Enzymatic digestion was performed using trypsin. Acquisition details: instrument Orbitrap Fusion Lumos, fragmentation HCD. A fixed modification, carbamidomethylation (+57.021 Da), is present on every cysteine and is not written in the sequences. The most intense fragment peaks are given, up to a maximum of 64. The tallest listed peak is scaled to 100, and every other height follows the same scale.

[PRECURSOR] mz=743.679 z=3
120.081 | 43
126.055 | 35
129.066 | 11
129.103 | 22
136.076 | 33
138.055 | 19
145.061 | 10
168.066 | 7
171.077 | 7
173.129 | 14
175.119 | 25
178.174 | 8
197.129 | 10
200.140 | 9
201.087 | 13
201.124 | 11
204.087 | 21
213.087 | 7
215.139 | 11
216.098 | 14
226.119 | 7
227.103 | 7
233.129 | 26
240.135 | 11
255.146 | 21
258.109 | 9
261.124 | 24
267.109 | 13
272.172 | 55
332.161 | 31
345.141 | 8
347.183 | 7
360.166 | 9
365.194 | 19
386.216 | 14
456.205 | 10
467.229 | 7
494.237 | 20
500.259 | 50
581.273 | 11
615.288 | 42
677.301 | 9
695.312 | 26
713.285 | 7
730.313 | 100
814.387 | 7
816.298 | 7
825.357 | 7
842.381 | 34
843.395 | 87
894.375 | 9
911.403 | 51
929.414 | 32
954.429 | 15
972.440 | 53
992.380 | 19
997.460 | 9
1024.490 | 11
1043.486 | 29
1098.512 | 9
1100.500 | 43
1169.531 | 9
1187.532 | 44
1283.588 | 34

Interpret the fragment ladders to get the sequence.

The precursor ion at m/z 743.679 carries charge 3+, so its neutral mass is 2228.015 Da.

The y series goes from the C-terminus, and its starting value is water plus a proton (19.018):
y1 175.119: +156.101 = R
y2 272.172: +97.053 = P
y3 386.216: +114.044 = N
y4 500.259: +114.043 = N
y5 615.288: +115.029 = D
y6 730.313: +115.025 = D
y7 843.395: +113.082 = L/I
y8 972.440: +129.045 = perhaps E
y9 1043.486: +71.046 = A
y10 1100.500: +57.014 = G
y11 1187.532: +87.032 = S
Last y ion to whole peptide (MH+): 1041.49 = an unread stretch

b ions read from the N-terminal end; the starting point is a proton (1.007):
b? 365.194: +364.187 = an unread stretch
b? 494.237: +129.043 = perhaps E
b? 581.273: +87.036 = S
b? 695.312: +114.039 = N
b? 842.381: +147.069 = F
b? 929.414: +87.033 = S

From b 929.414, y 1187.532 and the neutral mass: 113.08 = L/I

From these steps alone: [gap 364.187][gap 129.043]SNFSLSGA[gap 129.045]LDDNNPR. Read L as L or I.

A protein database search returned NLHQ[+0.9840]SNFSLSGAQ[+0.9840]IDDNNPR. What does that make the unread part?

NLH accounts for the 364.187 gap (calc. 364.186).
Q[+0.9840] accounts for the 129.043 gap (calc. 129.043).
Q[+0.9840] accounts for the 129.045 gap (calc. 129.043).
The whole peptide comes to 2228.009 Da, against 2228.015 measured.

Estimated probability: 98%
Annotated peaks:
- 120.08: F immonium
- 129.07: int(GA)
- 145.06: int(SG)
- 173.13: int(SL-CO)
- 175.12: y1
- 200.14: a2
- 201.09: int(AQ[+0.9840])
- 201.12: int(SL)
- 216.10: int(SGA)
- 255.15: y2-NH3
- 258.11: int(GAQ[+0.9840])
- 267.11: int(HQ[+0.9840])
- 272.17: y2
- 345.14: int(SGAQ[+0.9840])
- 347.18: b3-H2O
- 365.19: b3
- 386.22: y3
- 456.21: b8-H2O^2
- 467.23: int(LHQ[+0.9840]S)
- 494.24: b4
- 500.26: y4
- 581.27: b5
- 615.29: y5
- 677.30: b6-H2O
- 695.31: b6
- 713.29: y6-NH3
- 730.31: y6
- 814.39: a7
- 825.36: b7-NH3
- 842.38: b7
- 843.40: y7
- 911.40: b8-H2O
- 929.41: b8
- 954.43: y8-H2O
- 972.44: y8
- 1024.49: b9-H2O
- 1043.49: y9
- 1100.50: y10
- 1169.53: b11-NH3
- 1187.53: y11
- 1283.59: y12-NH3